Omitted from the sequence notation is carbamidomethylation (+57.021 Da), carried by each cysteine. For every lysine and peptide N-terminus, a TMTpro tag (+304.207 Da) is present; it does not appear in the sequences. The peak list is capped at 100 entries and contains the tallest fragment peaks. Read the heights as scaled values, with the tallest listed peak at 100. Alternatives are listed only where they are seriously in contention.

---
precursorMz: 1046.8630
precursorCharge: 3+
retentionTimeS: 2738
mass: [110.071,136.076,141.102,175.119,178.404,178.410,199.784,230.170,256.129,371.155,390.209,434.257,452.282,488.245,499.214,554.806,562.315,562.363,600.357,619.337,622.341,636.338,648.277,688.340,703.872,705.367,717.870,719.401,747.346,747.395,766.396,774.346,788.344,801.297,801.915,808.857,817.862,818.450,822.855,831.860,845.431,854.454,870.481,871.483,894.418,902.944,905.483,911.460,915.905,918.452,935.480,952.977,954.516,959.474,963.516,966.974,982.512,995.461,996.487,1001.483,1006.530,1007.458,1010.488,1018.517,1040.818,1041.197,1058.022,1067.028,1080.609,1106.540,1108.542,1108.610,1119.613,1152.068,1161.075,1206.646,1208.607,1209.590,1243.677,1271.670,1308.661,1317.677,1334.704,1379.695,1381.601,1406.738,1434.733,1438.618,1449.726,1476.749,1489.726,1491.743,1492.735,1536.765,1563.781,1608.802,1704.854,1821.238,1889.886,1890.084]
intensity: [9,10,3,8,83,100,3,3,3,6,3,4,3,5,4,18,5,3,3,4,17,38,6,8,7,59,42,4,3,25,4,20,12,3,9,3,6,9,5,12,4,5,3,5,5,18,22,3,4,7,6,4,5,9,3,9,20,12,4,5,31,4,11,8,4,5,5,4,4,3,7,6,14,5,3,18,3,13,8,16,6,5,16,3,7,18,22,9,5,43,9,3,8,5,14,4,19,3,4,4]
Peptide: TRPSYAQYYPASDQSLTSIPAFSQR (very high, 99%)
Chemical formula: C134[13C]7H213N35[15N]2O44 | Monoisotopic mass: 3137.5743 Da | Matched intensity: 47% | Source protein: Helicase ARIP4 (RAD54L2, Q9Y4B4) | Location: 983-1007 | Protein's organism: Homo sapiens | Specificity: one end was not made by the enzyme
Peaks accounted for: Imm-Y at 136.076, y1 at 175.119, int PAS at 256.129, int PASD at 371.155, y3 at 390.209, int PASDQ at 499.214, b7++ at 554.806, b2 at 562.363, b8++ at 636.338, y6-NH3 at 688.340, y6 at 705.367, b9++ at 717.870, b10++ at 766.396, b11++ at 801.915, y7 at 818.450, b12++ at 845.431, b13++ at 902.944, y8 at 905.483, b6-NH3 at 963.516, b14++ at 966.974, b15-H2O++ at 1001.483, y9 at 1006.530, b15++ at 1010.488, parent-NH3+++ at 1041.197, b16-H2O++ at 1058.022, b16++ at 1067.028, a7 at 1080.609, y20-H2O++ at 1106.540, b17-H2O++ at 1108.542, b7 at 1108.610, y10 at 1119.613, b18-H2O++ at 1152.068, b18++ at 1161.075, y11 at 1206.646, b19-H2O++ at 1208.607, a8 at 1243.677, b8 at 1271.670, y12-NH3 at 1317.677, y12 at 1334.704, a9 at 1406.738, b9 at 1434.733, y13 at 1449.726, y14 at 1536.765, y16 at 1704.854

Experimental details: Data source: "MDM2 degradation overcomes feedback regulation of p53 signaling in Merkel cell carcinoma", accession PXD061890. The sample comes from Homo sapiens. Digestion: trypsin. The peptide ions were fragmented by HCD; the mass spectrometer was Orbitrap Fusion Lumos.